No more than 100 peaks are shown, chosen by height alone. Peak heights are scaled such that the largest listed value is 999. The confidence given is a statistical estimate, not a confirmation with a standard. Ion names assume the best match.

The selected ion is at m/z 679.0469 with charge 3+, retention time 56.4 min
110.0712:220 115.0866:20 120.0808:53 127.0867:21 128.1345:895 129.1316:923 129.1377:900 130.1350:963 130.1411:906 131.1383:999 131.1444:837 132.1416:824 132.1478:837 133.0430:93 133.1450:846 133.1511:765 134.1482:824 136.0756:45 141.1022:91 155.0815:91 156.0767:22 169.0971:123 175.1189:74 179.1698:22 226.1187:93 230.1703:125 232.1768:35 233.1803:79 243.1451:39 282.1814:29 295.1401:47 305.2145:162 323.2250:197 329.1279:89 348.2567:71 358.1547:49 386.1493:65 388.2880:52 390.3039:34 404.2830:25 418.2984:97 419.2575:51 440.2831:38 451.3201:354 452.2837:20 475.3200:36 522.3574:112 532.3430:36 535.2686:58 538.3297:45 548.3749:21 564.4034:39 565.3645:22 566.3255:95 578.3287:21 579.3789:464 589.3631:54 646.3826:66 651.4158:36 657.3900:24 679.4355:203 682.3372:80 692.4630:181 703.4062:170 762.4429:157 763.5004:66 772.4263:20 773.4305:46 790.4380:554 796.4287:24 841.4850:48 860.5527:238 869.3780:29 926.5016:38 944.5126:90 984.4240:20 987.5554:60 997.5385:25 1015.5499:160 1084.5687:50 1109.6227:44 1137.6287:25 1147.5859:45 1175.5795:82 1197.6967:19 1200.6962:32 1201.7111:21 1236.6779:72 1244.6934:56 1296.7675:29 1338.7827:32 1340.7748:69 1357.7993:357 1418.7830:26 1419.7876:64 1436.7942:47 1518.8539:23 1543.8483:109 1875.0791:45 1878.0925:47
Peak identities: 451.3201 y1 +K(tmtpro) | 522.3574 y2 +A | 579.3789 y3 +G | 692.4630 y4 +L | 763.5004 y5 +A | 860.5527 y6 +P | 418.2984 b1 +(tmtpro)-L | 475.3200 b2 +G | 532.3430 b3 +G | 589.3631 b4 +G | 646.3826 b5 +G | 703.4062 b6 +G | 790.4380 b7 +S | 944.5126 b9 +PG | 1015.5499 b10 +A | 1175.5795 b11 +C(cam) | 772.4263 b7-H2O | 926.5016 b9-H2O | 997.5385 b10-H2O | 390.3039 a1 | 762.4429 a7 | 987.5554 a10 | 1147.5859 a11 | 127.0867 int(PG-CO) | 141.1022 int(PA-CO) | 155.0815 int(PG) | 169.0971 int(PA) | 226.1187 int(PGA) | 282.1814 int(PAL) | 329.1279 int(AC(cam)P) | 386.1493 int(PGAC(cam)) | 133.0430 imm C(cam) | 305.2145 intact tag | 128.1345 reporter ion | 129.1316 reporter ion | 129.1377 reporter ion | 130.1350 reporter ion | 130.1411 reporter ion | 131.1383 reporter ion | 131.1444 reporter ion | 132.1416 reporter ion | 132.1478 reporter ion | 133.1450 reporter ion | 133.1511 reporter ion | 134.1482 reporter ion
ID: (tmtpro)-LGGGGGSPGAC(cam)PALGAK(tmtpro) (99%)
PTMs: a TMTpro tag on the N-terminus, carbamidomethylation on C11 and a TMTpro tag on K17; Monoisotopic mass: 2034.1177 Da; Matched intensity: 82%; Cleavages seen: 15 of 16; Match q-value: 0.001; Organism: Rattus norvegicus; Precursor neutral mass: 2034.119 Da; Termini: one end was not made by the enzyme; Residues whose order the peaks leave open: P8-G9

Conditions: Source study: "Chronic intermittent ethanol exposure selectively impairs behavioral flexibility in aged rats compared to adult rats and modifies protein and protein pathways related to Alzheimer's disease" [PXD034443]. Sample organism: Rattus norvegicus. Sample details: material: hippocampus; time: aged (70 weeks old at start); tmt mix: ethanol gavage and water gavage rats; fraction: 11. The digestion used trypsin. Instrument = Q Exactive HF.